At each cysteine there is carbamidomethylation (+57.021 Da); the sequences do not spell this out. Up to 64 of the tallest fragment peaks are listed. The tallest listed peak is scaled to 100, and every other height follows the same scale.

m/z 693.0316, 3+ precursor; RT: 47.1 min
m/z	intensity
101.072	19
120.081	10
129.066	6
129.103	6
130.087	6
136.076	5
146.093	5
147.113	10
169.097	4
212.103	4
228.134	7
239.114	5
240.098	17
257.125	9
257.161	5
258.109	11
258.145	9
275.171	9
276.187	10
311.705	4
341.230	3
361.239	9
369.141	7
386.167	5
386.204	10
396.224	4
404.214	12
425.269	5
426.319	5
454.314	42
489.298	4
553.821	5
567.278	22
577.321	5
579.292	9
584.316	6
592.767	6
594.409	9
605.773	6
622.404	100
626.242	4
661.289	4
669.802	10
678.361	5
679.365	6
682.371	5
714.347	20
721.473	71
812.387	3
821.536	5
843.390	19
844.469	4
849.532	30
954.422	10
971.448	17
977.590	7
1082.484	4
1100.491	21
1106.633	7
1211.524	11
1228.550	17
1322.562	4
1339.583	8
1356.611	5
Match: RALLPAVQQEQEFYEQK
Match confidence: 99%
Modified residues: none; Formula: C93H145N25O29; Mass error: +4.3 ppm; Bonds covered: 14 of 16; Observed mass: 2076.073 Da; Residues the ladder does not order: R1-L3
Annotated peaks: 147.113 -> y1 | 275.171 -> y2 | 404.214 -> y3 | 567.278 -> y4 | 714.347 -> y5 | 843.390 -> y6 | 971.448 -> y7 | 1100.491 -> y8 | 1228.550 -> y9 | 1356.611 -> y10 | 812.387 -> y13²⁺ | 341.230 -> b3 | 454.314 -> b4 | 276.187 -> b5²⁺ | 622.404 -> b6 | 311.705 -> b6²⁺ | 721.473 -> b7 | 361.239 -> b7²⁺ | 849.532 -> b8 | 425.269 -> b8²⁺ | 977.590 -> b9 | 489.298 -> b9²⁺ | 1106.633 -> b10 | 553.821 -> b10²⁺ | 682.371 -> b12²⁺ | 129.103 -> y1-H2O | 130.087 -> y1-NH3 | 257.161 -> y2-H2O | 258.145 -> y2-NH3 | 386.204 -> y3-H2O | 954.422 -> y7-NH3 | 1082.484 -> y8-H2O | 1211.524 -> y9-NH3 | 605.773 -> y9-H2O²⁺ | 1339.583 -> y10-NH3 | 669.802 -> y10-H2O²⁺ | 426.319 -> a4 | 594.409 -> a6 | 821.536 -> a8 | 169.097 -> internal PA | 228.134 -> internal VQ | 240.098 -> internal QE-H2O | 257.125 -> internal QQ | 258.109 -> internal QE | 386.167 -> internal QQE | 396.224 -> internal PAVQ | 101.072 -> imm Q | 120.081 -> imm F | 136.076 -> imm Y

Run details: The sample under study is from Homo sapiens. Experimental condition: strain: U2OS; material: cells; method: Q Exactive HF; fraction: F3. Protease used: trypsin. Precursor fragmentation: HCD.